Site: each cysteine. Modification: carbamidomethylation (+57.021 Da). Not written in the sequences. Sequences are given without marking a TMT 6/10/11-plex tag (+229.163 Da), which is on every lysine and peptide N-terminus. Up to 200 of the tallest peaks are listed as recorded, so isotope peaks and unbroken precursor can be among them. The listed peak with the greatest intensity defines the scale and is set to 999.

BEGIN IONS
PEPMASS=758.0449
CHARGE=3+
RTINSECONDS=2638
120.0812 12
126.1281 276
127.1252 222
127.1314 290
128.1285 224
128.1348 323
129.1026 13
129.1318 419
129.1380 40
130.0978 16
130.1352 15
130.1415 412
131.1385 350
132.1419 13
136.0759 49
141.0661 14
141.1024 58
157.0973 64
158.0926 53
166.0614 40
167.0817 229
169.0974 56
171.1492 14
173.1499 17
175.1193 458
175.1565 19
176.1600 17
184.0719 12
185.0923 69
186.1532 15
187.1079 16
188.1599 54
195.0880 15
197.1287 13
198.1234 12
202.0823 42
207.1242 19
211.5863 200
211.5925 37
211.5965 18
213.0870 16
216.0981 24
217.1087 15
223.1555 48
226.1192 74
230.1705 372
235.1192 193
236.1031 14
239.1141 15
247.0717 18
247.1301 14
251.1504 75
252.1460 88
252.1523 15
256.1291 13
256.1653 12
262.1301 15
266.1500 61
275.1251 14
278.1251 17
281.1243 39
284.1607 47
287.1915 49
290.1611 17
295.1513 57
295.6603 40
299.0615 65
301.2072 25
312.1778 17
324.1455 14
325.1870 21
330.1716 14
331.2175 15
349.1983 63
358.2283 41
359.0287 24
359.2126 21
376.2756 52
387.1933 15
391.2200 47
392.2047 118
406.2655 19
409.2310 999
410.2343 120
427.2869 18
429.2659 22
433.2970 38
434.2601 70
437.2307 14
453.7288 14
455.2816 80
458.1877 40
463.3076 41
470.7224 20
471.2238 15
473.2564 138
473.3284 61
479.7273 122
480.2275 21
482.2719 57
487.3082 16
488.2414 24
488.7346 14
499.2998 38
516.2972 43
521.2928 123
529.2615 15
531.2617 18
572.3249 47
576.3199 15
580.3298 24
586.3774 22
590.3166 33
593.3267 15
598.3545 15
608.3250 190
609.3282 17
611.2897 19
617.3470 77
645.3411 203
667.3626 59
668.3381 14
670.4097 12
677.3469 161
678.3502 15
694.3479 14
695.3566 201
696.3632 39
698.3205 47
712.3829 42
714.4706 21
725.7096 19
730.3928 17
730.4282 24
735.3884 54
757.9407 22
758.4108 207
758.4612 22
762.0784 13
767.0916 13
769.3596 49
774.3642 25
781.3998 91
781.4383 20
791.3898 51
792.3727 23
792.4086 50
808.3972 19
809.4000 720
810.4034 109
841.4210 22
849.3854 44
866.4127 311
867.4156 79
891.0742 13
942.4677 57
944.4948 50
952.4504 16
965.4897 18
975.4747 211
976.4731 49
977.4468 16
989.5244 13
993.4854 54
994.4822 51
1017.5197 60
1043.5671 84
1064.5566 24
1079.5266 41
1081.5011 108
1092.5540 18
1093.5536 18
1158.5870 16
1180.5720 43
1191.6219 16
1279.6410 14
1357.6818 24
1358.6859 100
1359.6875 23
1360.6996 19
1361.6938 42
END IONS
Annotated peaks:
mz,ion
175.1193,y1 +R
312.1778,y2 +H
409.2310,y3 +P
611.2897,y5 +SD
698.3205,y6 +S
769.3596,y7 +A
866.4127,y8 +P
1081.5011,y10 +SQ
1180.5720,y11 +V
1279.6410,y12 +V
287.1915,b1 +G
434.2601,b2 +F
521.2928,b3 +S
608.3250,b4 +S
695.3566,b5 +S
809.4000,b6 +N
993.4854,b8 +PS
1092.5540,b9 +V
1191.6219,b10 +V
158.0926,y1-NH3
295.1513,y2-NH3
391.2200,y3-H2O
392.2047,y3-NH3
849.3854,y8-NH3
977.4468,y9-NH3
488.7346,y9-H2O 2+
590.3166,b4-H2O
677.3469,b5-H2O
791.3898,b6-H2O
792.3727,b6-NH3
975.4747,b8-H2O
406.2655,a2
580.3298,a4
667.3626,a5
781.3998,a6
965.4897,a8
1064.5566,a9
141.1024,int. PA-CO
157.0973,int. PS-CO
167.0817,int. PS-H2O
169.0974,int. PA
184.0719,int. SN-H2O
185.0923,int. PS
187.1079,int. SV
198.1234,int. QP-CO
202.0823,int. SN
207.1242,int. PH-CO
213.0870,int. DP
216.0981,int. SQ
226.1192,int. QP
235.1192,int. PH
256.1291,int. PAS
266.1500,int. PSV-H2O
284.1607,int. PSV
458.1877,int. PASSD
120.0812,F immonium
230.1705,tag ion
126.1281,reporter ion
127.1252,reporter ion
127.1314,reporter ion
128.1285,reporter ion
128.1348,reporter ion
129.1318,reporter ion
129.1380,reporter ion
130.1352,reporter ion
130.1415,reporter ion
131.1385,reporter ion
132.1419,reporter ion M+1
410.2343,y3 M+1
609.3282,b4 M+1
678.3502,b5-H2O M+1
696.3632,b5 M+1
810.4034,b6 M+1
867.4156,y8 M+1
976.4731,b8-H2O M+1
994.4822,b8 M+1
1093.5536,b9 M+1
Rank 1: GFSSSNPSVVSQPASSDPHR
Reliability: 99%
Modified residues: only the fixed ones | Formula: C93[13C]4H151N28[15N]O34 | Explained intensity: 71% | Bond coverage: 16 of 19 | Taxon: Mus musculus

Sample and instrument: The sample is from Mus musculus. Recorded for this sample: material: liver. Cleaved with trypsin. Spectrometer: Q Exactive HF.